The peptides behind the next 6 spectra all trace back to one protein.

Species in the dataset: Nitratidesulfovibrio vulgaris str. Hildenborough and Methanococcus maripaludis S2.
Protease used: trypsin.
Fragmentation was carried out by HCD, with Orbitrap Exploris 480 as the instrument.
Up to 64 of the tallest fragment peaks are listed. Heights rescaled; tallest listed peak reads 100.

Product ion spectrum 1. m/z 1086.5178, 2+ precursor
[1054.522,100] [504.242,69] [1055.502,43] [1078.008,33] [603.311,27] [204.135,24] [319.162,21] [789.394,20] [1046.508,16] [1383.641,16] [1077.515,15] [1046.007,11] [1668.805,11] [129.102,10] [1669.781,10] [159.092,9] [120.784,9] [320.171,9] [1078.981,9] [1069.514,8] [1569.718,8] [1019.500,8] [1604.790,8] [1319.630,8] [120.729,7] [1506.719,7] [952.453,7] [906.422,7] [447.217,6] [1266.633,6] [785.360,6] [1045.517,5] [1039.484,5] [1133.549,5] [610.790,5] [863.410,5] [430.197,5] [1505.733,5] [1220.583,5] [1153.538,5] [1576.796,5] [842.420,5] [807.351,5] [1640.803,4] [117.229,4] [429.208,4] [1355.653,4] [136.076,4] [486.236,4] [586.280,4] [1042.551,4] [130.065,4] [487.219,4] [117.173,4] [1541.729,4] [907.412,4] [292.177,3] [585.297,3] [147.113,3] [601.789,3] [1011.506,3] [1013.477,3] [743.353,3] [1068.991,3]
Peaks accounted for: [(129.10, "y(1)-H2O"), (136.08, "immonium Y"), (147.11, "y(1)"), (159.09, "immonium W"), (204.14, "y(2)"), (292.18, "a(2)"), (319.16, "y(3)"), (320.17, "b(2)"), (429.21, "y(4)-H2O"), (430.20, "y(4)-NH3"), (447.22, "y(4)"), (486.24, "y(5)-H2O"), (487.22, "y(5)-NH3"), (504.24, "y(5)"), (585.30, "y(6)-H2O"), (586.28, "y(6)-NH3"), (601.79, "b(10)-H2O++"), (603.31, "y(6)"), (610.79, "b(10)++"), (743.35, "b(6)-CH4SO"), (785.36, "b(12)++"), (789.39, "y(7)"), (807.35, "b(6)"), (842.42, "b(7)-CH4SO"), (863.41, "b(14)++"), (906.42, "b(7)"), (952.45, "y(8)"), (1013.48, "b(17)++"), (1019.50, "b(8)"), (1039.48, "y(9)"), (1054.52, "p-CH4SO++"), (1077.52, "p-H2O++"), (1078.01, "p-NH3++"), (1133.55, "b(9)"), (1153.54, "y(10)"), (1220.58, "b(10)"), (1266.63, "y(11)"), (1355.65, "a(11)"), (1383.64, "b(11)"), (1541.73, "a(12)"), (1569.72, "b(12)"), (1604.79, "b(13)-CH4SO"), (1640.80, "a(13)"), (1668.81, "b(13)")]
Candidate peptides:
1. RYPNM[+15.9949]EVLNSYWVGQDGK (confidence 99%)

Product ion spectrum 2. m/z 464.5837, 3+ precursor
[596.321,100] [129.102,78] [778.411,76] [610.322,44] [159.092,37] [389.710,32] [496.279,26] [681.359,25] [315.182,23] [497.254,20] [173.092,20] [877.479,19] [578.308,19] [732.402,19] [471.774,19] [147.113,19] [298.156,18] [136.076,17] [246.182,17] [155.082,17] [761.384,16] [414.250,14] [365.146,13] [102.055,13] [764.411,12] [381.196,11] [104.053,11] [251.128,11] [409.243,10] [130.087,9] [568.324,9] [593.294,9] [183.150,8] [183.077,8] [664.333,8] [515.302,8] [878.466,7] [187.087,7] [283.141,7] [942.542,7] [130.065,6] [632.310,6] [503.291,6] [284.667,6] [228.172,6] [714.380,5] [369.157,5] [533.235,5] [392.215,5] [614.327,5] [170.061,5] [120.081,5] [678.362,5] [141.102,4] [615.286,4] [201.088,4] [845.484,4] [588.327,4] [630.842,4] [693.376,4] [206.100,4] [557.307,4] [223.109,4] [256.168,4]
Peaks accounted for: [(102.06, "a(1)"), (129.10, "y(1)-H2O"), (130.09, "y(1)-NH3"), (136.08, "immonium Y"), (147.11, "y(1)"), (159.09, "immonium W"), (173.09, "a(2)"), (183.08, "b(2)-H2O"), (201.09, "b(2)"), (228.17, "y(2)-H2O"), (246.18, "y(2)"), (283.14, "internal PAN"), (315.18, "internal WK"), (365.15, "internal NSY"), (369.16, "b(3)-H2O"), (381.20, "y(7)-NH3++"), (389.71, "y(7)++"), (392.22, "y(3)-NH3"), (409.24, "y(3)"), (414.25, "internal WKV"), (496.28, "y(4)"), (497.25, "b(4)-H2O"), (503.29, "y(9)++"), (533.24, "internal PANSY"), (593.29, "y(5)-NH3"), (610.32, "y(5)"), (614.33, "b(5)"), (632.31, "internal PANSYV"), (664.33, "y(6)-NH3"), (681.36, "y(6)"), (693.38, "b(6)-H2O"), (761.38, "y(7)-NH3"), (764.41, "b(7)-H2O"), (778.41, "y(7)"), (877.48, "y(8)")]
Candidate peptides:
1. EAWKVPANSYVK (confidence 99%)

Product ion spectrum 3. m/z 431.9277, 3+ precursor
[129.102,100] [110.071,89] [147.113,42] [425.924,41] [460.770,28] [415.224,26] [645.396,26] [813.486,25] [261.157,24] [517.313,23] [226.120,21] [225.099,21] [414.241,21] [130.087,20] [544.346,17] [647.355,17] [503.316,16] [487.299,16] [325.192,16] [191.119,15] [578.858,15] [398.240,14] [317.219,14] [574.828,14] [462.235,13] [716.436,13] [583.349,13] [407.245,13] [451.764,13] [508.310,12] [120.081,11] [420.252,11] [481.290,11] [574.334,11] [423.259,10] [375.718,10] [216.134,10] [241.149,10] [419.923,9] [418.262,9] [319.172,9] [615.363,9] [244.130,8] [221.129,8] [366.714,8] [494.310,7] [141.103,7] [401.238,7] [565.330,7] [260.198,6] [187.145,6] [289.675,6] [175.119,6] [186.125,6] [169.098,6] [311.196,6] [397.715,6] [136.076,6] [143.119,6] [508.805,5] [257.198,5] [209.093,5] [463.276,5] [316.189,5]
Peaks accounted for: [(110.07, "immonium H"), (129.10, "y(1)-H2O"), (130.09, "y(1)-NH3"), (141.10, "internal PA-CO"), (147.11, "y(1)"), (169.10, "internal PA"), (216.13, "y(4)++"), (225.10, "b(2)"), (241.15, "b(4)++"), (244.13, "y(2)-NH3"), (257.20, "internal KK"), (261.16, "y(2)"), (289.68, "b(5)++"), (316.19, "b(6)-H2O++"), (325.19, "b(6)++"), (366.71, "b(7)-H2O++"), (375.72, "b(7)++"), (398.24, "y(8)-H2O++"), (407.25, "y(8)++"), (423.26, "b(8)-H2O++"), (425.92, "p-H2O+++"), (451.76, "b(9)-H2O++"), (460.77, "b(9)++"), (463.28, "b(4)-H2O"), (481.29, "b(4)"), (508.31, "b(10)-H2O++"), (508.81, "b(10)-NH3++"), (517.31, "b(10)++"), (544.35, "y(5)"), (565.33, "b(11)-H2O++"), (574.33, "b(11)++"), (578.86, "y(11)++"), (645.40, "y(6)"), (716.44, "y(7)"), (813.49, "y(8)")]
Candidate peptides:
1. HSKKPATLGINK (confidence 99%)

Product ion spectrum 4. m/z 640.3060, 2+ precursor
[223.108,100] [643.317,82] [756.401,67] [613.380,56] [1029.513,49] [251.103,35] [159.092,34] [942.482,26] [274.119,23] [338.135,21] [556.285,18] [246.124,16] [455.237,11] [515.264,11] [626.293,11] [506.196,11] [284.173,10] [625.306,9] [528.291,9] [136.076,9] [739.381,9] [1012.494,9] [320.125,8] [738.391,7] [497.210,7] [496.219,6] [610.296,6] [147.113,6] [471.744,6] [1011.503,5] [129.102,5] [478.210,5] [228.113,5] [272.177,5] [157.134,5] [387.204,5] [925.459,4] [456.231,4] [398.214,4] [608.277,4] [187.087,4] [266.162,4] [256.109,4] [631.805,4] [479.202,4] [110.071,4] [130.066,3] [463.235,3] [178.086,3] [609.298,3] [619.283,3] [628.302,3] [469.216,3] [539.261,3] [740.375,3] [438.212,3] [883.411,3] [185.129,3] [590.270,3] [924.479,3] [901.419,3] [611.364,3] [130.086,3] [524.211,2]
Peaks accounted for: [(110.07, "immonium H"), (129.10, "y(1)-H2O"), (130.09, "y(1)-NH3"), (136.08, "immonium Y"), (147.11, "y(1)"), (159.09, "immonium W"), (223.11, "a(2)"), (246.12, "internal SW-CO"), (251.10, "b(2)"), (256.11, "internal SW-H2O"), (266.16, "y(2)-H2O"), (274.12, "internal SW"), (284.17, "y(2)"), (320.13, "b(3)-H2O"), (338.14, "b(3)"), (387.20, "internal SWL"), (398.21, "y(3)"), (438.21, "y(4)-NH3"), (455.24, "y(4)"), (463.24, "y(8)-NH3++"), (471.74, "y(8)++"), (496.22, "a(4)"), (515.26, "y(9)++"), (524.21, "b(4)"), (539.26, "y(5)-NH3"), (556.29, "y(5)"), (619.28, "b(5)-H2O"), (625.31, "y(6)-H2O"), (626.29, "y(6)-NH3"), (643.32, "y(6)"), (738.39, "y(7)-H2O"), (739.38, "y(7)-NH3"), (756.40, "y(7)"), (924.48, "y(8)-H2O"), (925.46, "y(8)-NH3"), (942.48, "y(8)"), (1011.50, "y(9)-H2O"), (1012.49, "y(9)-NH3"), (1029.51, "y(9)")]
Candidate peptides:
1. SYSWLSTGNHK (confidence 99%)

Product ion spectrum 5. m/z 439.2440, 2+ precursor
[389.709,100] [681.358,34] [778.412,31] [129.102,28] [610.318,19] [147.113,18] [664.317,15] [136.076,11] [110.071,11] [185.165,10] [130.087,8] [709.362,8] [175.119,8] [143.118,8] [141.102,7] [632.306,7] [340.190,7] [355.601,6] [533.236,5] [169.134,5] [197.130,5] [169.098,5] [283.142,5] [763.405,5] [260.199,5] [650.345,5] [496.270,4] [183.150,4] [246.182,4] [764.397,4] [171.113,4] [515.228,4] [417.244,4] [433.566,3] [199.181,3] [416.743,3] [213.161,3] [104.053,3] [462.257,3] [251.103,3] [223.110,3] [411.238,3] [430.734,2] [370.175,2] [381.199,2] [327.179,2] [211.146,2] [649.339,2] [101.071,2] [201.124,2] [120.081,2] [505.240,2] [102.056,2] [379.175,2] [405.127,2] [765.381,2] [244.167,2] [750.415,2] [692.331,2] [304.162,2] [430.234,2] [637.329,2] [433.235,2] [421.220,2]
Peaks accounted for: [(129.10, "y(1)-H2O"), (130.09, "y(1)-NH3"), (136.08, "immonium Y"), (141.10, "internal PA-CO"), (147.11, "y(1)"), (169.10, "internal PA"), (169.13, "a(2)"), (197.13, "b(2)"), (223.11, "internal SY-CO"), (246.18, "y(2)"), (251.10, "internal SY"), (283.14, "internal PAN"), (370.18, "internal PANS"), (381.20, "y(7)-NH3++"), (389.71, "y(7)++"), (430.23, "p-H2O++"), (430.73, "p-NH3++"), (533.24, "internal PANSY"), (610.32, "y(5)"), (632.31, "b(6)"), (681.36, "y(6)"), (778.41, "y(7)")]
Candidate peptides:
1. VPANSYVK (confidence 99%)

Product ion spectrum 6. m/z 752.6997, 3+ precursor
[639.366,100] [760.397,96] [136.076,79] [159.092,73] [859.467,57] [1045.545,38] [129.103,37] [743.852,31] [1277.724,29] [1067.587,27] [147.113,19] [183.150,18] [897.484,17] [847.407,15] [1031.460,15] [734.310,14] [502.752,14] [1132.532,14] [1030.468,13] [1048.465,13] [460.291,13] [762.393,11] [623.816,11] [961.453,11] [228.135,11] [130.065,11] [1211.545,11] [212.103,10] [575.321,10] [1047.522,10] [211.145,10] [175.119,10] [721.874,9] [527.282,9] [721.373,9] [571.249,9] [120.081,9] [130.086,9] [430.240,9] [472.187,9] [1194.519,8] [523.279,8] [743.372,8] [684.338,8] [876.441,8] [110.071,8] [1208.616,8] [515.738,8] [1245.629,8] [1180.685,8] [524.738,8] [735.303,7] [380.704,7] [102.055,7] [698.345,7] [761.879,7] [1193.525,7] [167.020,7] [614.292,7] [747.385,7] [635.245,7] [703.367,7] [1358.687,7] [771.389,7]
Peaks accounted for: [(102.06, "immonium E"), (129.10, "y(1)-H2O"), (130.09, "y(1)-NH3"), (136.08, "immonium Y"), (147.11, "y(1)"), (159.09, "immonium W"), (212.10, "internal PN"), (228.14, "internal LN"), (380.70, "y(7)++"), (430.24, "y(8)++"), (460.29, "y(4)"), (472.19, "internal PNME"), (523.28, "y(9)++"), (575.32, "y(5)"), (635.25, "b(5)"), (684.34, "internal PNMEVL"), (698.35, "y(18)+++"), (703.37, "y(6)"), (734.31, "b(6)"), (743.37, "y(7)-NH3"), (760.40, "y(7)"), (761.88, "y(13)++"), (847.41, "b(7)"), (859.47, "y(8)"), (961.45, "b(8)"), (1030.47, "b(9)-H2O"), (1031.46, "b(9)-NH3"), (1045.55, "y(9)"), (1048.47, "b(9)"), (1193.53, "b(10)-H2O"), (1194.52, "b(10)-NH3"), (1208.62, "y(10)"), (1211.55, "b(10)")]
Candidate peptides:
1. YPNMEVLNSYWVGQDGKQK (confidence 98%)

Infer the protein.
Large ribosomal subunit protein eL15 (rpl15e, P61370, Methanococcus maripaludis).

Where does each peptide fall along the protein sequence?
EAWKVPANSYVK (9-20), VPANSYVK (13-20), HSKKPATLGINK (78-89), RYPNMEVLNSYWVGQDGK (107-124), YPNMEVLNSYWVGQDGKQK (108-126), SYSWLSTGNHK (145-155).

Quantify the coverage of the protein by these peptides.
55 of 194 residues (28%).